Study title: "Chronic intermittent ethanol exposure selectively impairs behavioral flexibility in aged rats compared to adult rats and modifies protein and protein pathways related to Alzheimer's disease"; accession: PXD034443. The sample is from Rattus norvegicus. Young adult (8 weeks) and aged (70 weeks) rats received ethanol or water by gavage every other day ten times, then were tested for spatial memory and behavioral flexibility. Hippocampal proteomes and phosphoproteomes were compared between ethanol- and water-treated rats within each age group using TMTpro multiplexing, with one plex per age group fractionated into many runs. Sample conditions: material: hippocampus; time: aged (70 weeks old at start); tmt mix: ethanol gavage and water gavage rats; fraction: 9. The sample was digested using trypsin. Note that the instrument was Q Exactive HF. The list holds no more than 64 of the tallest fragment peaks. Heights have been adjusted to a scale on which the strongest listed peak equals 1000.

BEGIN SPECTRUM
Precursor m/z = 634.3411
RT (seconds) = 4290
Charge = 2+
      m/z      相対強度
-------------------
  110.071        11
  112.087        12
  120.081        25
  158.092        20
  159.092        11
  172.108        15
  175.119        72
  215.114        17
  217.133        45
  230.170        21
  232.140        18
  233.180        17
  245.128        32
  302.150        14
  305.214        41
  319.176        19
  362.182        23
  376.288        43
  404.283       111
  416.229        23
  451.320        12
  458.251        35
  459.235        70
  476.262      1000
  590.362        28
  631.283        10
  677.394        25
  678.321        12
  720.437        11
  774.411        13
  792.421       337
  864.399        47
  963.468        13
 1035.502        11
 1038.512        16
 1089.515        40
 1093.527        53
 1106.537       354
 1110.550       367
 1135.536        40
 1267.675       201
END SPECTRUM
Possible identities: {"(+304.21)-VWSDPFGR": 0.99}
Modifications: a TMTpro tag on the N-terminus | Theoretical neutral mass: 1266.6682 Da | Error: -0.4 ppm | Bonds covered: 6 of 7 | Observed mass: 1266.668 Da | Order taken from the database: P5-F6
Fragment assignments:
476.262 → y4
792.421 → b4
1267.675 → prec
404.283 → b1
175.119 → y1
459.235 → y4-NH3
864.399 → y7
217.133 → int PF-CO
376.288 → a1
305.214 → whole tag
458.251 → y4-H2O
245.128 → int PF
590.362 → b2
677.394 → b3
120.081 → immonium F
362.182 → y3-NH3
158.092 → y1-NH3
232.140 → y2
215.114 → y2-NH3
302.150 → int PFG
774.411 → b4-H2O
678.321 → y6
112.087 → immonium R-NH3
159.092 → immonium W